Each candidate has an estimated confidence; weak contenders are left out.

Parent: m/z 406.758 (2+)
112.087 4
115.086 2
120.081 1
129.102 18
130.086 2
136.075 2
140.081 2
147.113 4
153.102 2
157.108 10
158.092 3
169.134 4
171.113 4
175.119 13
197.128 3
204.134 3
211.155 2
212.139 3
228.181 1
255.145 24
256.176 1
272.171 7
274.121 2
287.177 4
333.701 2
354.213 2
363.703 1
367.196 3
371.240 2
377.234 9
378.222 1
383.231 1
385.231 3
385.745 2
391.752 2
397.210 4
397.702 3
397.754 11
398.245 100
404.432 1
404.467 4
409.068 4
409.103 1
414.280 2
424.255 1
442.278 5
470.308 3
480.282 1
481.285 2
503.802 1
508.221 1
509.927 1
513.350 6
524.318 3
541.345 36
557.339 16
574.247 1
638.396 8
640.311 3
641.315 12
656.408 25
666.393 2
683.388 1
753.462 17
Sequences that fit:
- RVSVVPR | very strong, 99%
Residues whose order the peaks leave open: none
Identified fragments: 112.087 = imm(R-NH3), 157.108 = y1-H2O, 158.092 = y1-NH3, 169.134 = internal VP-CO, 175.119 = y1, 197.128 = internal VP, 228.181 = a2, 255.145 = y2-NH3, 256.176 = b2, 272.171 = y2, 354.213 = y3-NH3, 371.240 = y3, 383.231 = internal SVVP, 397.754 = precursor-H2O 2+, 398.245 = precursor-NH3 2+, 414.280 = a4, 442.278 = b4, 470.308 = y4, 513.350 = a5, 524.318 = b5-NH3, 541.345 = b5, 557.339 = y5, 638.396 = b6, 656.408 = y6

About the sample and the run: The sample: run type: standard. MS/MS fragmentation: HCD. These are synthetic peptides, not a digest.